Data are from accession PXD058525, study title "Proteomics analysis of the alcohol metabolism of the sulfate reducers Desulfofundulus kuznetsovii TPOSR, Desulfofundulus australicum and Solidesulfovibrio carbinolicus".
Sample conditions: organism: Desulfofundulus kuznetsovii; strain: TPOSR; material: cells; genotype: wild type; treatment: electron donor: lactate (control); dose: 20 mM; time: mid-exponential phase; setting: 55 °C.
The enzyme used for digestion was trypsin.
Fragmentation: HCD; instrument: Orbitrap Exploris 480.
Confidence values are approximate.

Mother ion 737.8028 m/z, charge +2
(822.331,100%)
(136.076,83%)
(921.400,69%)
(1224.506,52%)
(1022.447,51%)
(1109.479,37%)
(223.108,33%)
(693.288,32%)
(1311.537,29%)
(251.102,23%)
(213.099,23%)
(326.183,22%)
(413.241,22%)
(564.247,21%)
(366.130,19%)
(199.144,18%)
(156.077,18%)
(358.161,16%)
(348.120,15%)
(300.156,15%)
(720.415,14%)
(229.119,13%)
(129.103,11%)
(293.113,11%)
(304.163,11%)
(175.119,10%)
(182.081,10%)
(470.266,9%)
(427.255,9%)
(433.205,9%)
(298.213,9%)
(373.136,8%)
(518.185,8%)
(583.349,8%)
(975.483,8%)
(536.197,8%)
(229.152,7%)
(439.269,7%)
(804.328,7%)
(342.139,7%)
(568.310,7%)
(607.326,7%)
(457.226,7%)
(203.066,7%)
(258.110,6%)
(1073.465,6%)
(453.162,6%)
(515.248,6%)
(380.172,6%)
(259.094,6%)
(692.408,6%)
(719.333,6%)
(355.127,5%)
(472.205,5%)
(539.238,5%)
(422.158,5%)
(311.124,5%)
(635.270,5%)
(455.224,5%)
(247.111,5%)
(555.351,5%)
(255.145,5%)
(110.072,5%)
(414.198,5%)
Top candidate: YSN[+0.9840]STVEEMEER
ID confidence: near certain, 99%
PTMs: deamidation on N3
Elemental formula: C59H91N15O27S
Precursor mass error: -1.3 ppm
Backbone bonds with an ion: 11 of 11
From protein: Trigger factor (tig, A0A1M6IYP4)
Location: 336-347
Residues whose order the peaks leave open: none
Marked peaks: y6 = 822.331; Y immonium = 136.076; y7 = 921.400; y10 = 1224.506; y8 = 1022.447; y9 = 1109.479; a2 = 223.108; y5 = 693.288; y11 = 1311.537; b2 = 251.102; y4 = 564.247; b3 = 366.130; int. VEE = 358.161; b3-H2O = 348.120; int. VE = 229.119; y2 = 304.163; y1 = 175.119; y3 = 433.205; b5-H2O = 536.197; y6-H2O = 804.328; int. SN[+0.9840] = 203.066; b4 = 453.162; int. EE = 259.094; b6-H2O = 635.270